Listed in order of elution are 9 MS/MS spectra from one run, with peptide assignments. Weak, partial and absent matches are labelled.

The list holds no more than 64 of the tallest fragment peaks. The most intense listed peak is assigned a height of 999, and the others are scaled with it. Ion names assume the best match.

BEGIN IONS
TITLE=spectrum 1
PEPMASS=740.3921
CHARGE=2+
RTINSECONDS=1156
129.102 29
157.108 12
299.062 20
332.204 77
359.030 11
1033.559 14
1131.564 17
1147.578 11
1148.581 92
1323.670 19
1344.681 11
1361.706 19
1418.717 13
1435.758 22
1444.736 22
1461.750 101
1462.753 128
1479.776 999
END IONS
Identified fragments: 332.204 [y3 +GRT-[-0.9840]]; 1323.670 [y15]; 1033.559 [b12]; 1148.581 [b13 +D]; 1361.706 [b15 +GR]; 1131.564 [b13-NH3]; 1344.681 [b15-NH3]; 1479.776 [p]
Suggested sequence: RGPAGPSGPAGKDGRT-[-0.9840]
Posterior probability: 90%
Also possible: none
Molecular formula: C60H102N24O20
Matched intensity: 77%

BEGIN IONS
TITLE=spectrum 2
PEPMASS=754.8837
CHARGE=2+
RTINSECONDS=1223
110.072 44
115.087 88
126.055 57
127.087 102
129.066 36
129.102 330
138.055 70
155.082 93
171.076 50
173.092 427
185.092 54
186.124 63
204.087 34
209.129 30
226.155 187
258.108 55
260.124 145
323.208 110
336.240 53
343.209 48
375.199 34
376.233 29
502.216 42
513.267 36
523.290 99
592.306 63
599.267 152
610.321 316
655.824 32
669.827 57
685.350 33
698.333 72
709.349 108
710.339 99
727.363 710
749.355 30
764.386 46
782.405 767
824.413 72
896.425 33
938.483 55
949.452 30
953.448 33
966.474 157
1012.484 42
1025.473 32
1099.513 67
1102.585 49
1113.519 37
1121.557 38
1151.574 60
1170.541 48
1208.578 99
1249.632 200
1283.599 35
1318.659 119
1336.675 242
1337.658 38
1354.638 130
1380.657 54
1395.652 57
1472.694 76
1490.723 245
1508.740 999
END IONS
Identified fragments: 173.092 [y2 +PG]; 260.124 [y3 +S]; 685.350 [y7]; 782.405 [y8 +P]; 1283.599 [y12]; 1380.657 [y13 +P]; 226.155 [b2 +KP]; 727.363 [b6]; 824.413 [b7 +P]; 1249.632 [b11]; 1336.675 [b12 +S]; 155.082 [y2-H2O]; 764.386 [y8-H2O]; 209.129 [b2-NH3]; 336.240 [b3-H2O]; 709.349 [b6-H2O]; 710.339 [b6-NH3]; 1102.585 [b10-H2O]; 1318.659 [b12-H2O]; 185.092 [int. SP]; 323.208 [int. PPK]; 502.216 [int. KEED]; 513.267 [int. PKAES]; 523.290 [int. PPKAE]; 599.267 [int. PKEED]; 610.321 [int. PPKAES]
Suggested sequence: KPKEEDPPKAESPG
Posterior probability: 90%
Also possible: none
Molecular formula: C65H105N17O24
Matched intensity: 55%

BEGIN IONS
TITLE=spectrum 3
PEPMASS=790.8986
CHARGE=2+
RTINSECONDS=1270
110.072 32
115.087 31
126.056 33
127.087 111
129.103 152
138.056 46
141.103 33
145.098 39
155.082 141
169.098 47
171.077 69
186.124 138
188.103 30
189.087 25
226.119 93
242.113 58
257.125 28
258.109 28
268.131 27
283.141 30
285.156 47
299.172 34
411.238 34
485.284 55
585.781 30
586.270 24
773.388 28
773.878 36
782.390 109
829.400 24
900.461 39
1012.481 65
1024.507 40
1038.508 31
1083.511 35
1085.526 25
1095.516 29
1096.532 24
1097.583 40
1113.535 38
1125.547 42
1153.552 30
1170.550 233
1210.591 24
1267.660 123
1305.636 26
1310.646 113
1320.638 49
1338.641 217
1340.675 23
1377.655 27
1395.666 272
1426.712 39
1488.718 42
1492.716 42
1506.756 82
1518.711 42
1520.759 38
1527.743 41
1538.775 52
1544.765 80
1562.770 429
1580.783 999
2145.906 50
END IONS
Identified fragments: 186.124 [y2 +PA-[-0.9840]]; 1083.511 [y12]; 1426.712 [y16]; 155.082 [b2 +GP]; 226.119 [b3 +A]; 283.141 [b4 +G]; 411.238 [b5 +K]; 1012.481 [b11]; 1113.535 [b12 +T]; 1170.550 [b13 +G]; 585.781 [b13++]; 1338.641 [b15 +PA]; 1395.666 [b16 +G]; 1492.716 [b17 +P]; 1095.516 [b12-H2O]; 1320.638 [b15-H2O]; 1377.655 [b16-H2O]; 127.087 [a2]; 1310.646 [a15]; 1580.783 [p]
Suggested sequence: GPAGKSGDRGETGPAGPA-[-0.9840]
Posterior probability: 90%
Also possible: none
Molecular formula: C64H105N23O24
Matched intensity: 54%

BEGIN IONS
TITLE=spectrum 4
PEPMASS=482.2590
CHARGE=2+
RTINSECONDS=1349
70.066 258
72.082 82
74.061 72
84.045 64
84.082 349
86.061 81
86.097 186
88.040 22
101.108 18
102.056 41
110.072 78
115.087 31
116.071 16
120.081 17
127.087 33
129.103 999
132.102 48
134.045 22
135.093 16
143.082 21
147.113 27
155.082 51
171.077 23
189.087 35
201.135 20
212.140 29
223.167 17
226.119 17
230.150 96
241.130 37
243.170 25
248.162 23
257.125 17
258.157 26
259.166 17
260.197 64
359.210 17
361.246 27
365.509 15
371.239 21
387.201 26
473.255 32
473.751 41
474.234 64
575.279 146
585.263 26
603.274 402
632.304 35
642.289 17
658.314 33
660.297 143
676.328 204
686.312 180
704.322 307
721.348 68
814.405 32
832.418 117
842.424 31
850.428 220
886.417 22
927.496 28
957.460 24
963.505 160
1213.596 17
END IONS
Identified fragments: 132.102 [y1 +L]; 260.197 [y2 +K]; 361.246 [y3 +T]; 258.157 [b2 +TR]; 387.201 [b3 +E]; 474.234 [b4 +S]; 603.274 [b5 +E]; 704.322 [b6 +T]; 832.418 [b7 +K]; 243.170 [y2-NH3]; 241.130 [b2-NH3]; 585.263 [b5-H2O]; 686.312 [b6-H2O]; 814.405 [b7-H2O]; 74.061 [a1]; 575.279 [a5]; 676.328 [a6]; 473.255 [p-H2O++]; 473.751 [p-NH3++]; 84.045 [immonium E-H2O]; 84.082 [immonium K-NH3]; 86.097 [immonium L/I]; 101.108 [immonium K]; 102.056 [immonium E]
Suggested sequence: TRESETKL
Posterior probability: 95%
Also possible: none
Molecular formula: C39H70N12O16
Matched intensity: 47%

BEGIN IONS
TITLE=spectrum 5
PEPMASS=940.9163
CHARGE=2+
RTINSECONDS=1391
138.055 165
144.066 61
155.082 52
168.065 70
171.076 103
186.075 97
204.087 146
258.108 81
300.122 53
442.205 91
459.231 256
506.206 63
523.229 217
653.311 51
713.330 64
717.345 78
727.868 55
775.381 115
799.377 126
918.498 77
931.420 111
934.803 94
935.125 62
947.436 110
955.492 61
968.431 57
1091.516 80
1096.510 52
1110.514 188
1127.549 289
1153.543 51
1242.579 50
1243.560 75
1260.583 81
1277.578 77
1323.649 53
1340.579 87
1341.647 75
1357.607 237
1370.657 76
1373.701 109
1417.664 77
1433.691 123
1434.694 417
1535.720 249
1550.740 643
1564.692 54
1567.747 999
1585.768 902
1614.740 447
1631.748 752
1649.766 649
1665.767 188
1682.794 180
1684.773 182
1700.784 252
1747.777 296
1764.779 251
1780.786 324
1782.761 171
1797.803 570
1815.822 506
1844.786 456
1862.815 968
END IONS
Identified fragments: no assignments
Suggested sequence: unknown

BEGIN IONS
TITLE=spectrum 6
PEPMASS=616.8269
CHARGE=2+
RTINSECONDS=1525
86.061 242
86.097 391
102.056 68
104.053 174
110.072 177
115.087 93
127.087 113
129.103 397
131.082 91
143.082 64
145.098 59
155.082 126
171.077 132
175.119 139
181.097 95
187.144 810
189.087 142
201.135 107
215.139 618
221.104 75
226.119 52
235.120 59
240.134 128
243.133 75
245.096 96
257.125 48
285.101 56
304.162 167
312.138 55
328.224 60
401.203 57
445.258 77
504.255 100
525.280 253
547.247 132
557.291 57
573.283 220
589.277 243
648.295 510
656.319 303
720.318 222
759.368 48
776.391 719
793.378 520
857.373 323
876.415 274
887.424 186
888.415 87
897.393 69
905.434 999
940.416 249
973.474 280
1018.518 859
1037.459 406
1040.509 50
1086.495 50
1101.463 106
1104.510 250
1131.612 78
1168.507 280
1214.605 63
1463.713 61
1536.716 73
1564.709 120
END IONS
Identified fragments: 175.119 [y1 +R]; 304.162 [y2 +E]; 547.247 [y4 +NE]; 648.295 [y5 +T]; 776.391 [y6 +K]; 905.434 [y7 +E]; 1018.518 [y8 +I]; 1131.612 [y9 +L]; 215.139 [b2 +TL]; 328.224 [b3 +I]; 759.368 [y6-NH3]; 887.424 [y7-H2O]; 888.415 [y7-NH3]; 187.144 [a2]; 243.133 [int. IE]; 86.097 [immonium L/I]; 102.056 [immonium E]
Suggested sequence: TLIEKTNEER
Posterior probability: 99%
Also possible: none
Molecular formula: C51H89N15O20
Matched intensity: 45%

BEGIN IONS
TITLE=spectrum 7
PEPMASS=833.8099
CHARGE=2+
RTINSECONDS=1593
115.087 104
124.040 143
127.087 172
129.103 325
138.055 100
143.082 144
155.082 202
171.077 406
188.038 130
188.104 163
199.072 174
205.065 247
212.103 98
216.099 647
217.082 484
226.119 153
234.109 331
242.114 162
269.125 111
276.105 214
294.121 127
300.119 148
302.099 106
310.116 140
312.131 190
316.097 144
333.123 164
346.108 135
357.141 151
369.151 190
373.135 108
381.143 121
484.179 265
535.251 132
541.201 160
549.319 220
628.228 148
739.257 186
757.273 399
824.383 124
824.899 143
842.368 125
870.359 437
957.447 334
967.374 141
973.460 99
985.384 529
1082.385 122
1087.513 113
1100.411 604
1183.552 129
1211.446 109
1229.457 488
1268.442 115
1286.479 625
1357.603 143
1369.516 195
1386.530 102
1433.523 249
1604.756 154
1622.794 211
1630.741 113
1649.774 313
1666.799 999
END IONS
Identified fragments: 234.109 [y2 +QS]; 381.143 [y3 +M[+15.9949]]; 312.131 [b3 +SSH]; 369.151 [b4 +G]; 484.179 [b5 +D]; 541.201 [b6 +G]; 628.228 [b7 +S]; 757.273 [b8 +E]; 870.359 [b9 +L]; 985.384 [b10 +D]; 1100.411 [b11 +D]; 1229.457 [b12 +E]; 1286.479 [b13 +G]; 1433.523 [b14 +M[+15.9949]]; 216.099 [y2-H2O]; 217.082 [y2-NH3]; 294.121 [b3-H2O]; 739.257 [b8-H2O]; 967.374 [b10-H2O]; 1211.446 [b12-H2O]; 1369.516 [b14-CH4SO]; 842.368 [a9]; 205.065 [int. GM[+15.9949]]; 302.099 [int. DEG]; 310.116 [int. HGD]; 333.123 [int. GM[+15.9949]Q]
Suggested sequence: SSHGDGSELDDEGM[+15.9949]QS
Posterior probability: 99%
Also possible: none
Molecular formula: C62H95N19O33S
Matched intensity: 51%

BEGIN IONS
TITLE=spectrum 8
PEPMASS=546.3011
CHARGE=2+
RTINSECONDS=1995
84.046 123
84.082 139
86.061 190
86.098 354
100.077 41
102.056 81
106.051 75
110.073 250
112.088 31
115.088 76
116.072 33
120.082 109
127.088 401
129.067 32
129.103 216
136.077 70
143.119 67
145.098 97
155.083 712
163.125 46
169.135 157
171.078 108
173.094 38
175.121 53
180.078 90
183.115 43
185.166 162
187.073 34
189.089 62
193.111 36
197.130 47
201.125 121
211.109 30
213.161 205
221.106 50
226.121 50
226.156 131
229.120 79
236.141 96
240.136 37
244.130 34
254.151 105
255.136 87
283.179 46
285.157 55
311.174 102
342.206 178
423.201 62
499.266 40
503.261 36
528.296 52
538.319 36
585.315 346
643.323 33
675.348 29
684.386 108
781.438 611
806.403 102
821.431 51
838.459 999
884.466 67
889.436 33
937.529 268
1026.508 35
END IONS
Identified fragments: 244.130 [y3 +PAG]; 528.296 [y6 +ARG]; 585.315 [y7 +G]; 684.386 [y8 +V]; 781.438 [y9 +P]; 838.459 [y10 +G]; 937.529 [y11 +V]; 155.083 [b2 +GP]; 254.151 [b3 +V]; 311.174 [b4 +G]; 129.067 [y2-H2O]; 226.121 [y3-H2O]; 821.431 [y10-NH3]; 236.141 [b3-H2O]; 127.088 [a2]; 226.156 [a3]; 283.179 [a4]; 169.135 [int. PV-CO]; 197.130 [int. PV]; 112.088 [immonium R-NH3]
Suggested sequence: GPVGPVGARGPAG
Posterior probability: 99%
Also possible: none
Molecular formula: C47H78N16O14
Matched intensity: 53%

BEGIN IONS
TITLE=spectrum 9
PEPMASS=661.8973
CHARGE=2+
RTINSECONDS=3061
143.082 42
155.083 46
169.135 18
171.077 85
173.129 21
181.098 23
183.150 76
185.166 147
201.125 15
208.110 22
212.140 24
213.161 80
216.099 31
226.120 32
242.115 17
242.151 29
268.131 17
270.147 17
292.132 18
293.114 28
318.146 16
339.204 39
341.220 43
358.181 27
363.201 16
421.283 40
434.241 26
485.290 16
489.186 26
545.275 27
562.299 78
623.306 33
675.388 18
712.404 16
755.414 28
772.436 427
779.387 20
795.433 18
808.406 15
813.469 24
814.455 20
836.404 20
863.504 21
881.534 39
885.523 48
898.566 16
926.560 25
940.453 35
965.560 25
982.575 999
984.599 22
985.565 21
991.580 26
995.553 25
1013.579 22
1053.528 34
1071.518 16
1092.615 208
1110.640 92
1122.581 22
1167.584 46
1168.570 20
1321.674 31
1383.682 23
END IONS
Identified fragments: 363.201 [y3 +SRT]; 434.241 [y4 +A]; 562.299 [y5 +Q]; 675.388 [y6 +I]; 772.436 [y7 +P]; 885.523 [y8 +L]; 982.575 [y9 +P]; 1110.640 [y10 +Q]; 213.161 [b2 +VI]; 341.220 [b3 +Q]; 545.275 [y5-NH3]; 755.414 [y7-NH3]; 1092.615 [y10-H2O]; 185.166 [a2]; 226.120 [int. QP]; 242.151 [int. IQ]; 339.204 [int. IQP]; 421.283 [int. PLPI]
Suggested sequence: VIQPLPIQASRT
Posterior probability: 99%
Also possible: none
Molecular formula: C59H103N17O17
Matched intensity: 66%

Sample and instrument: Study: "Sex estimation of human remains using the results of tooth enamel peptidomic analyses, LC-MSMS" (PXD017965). The sample was obtained from Homo sapiens. Sample details: material: tooth enamel (archaeological remains). These peptides were analyzed without prior protease digestion. Mass spectrometer used: Q Exactive.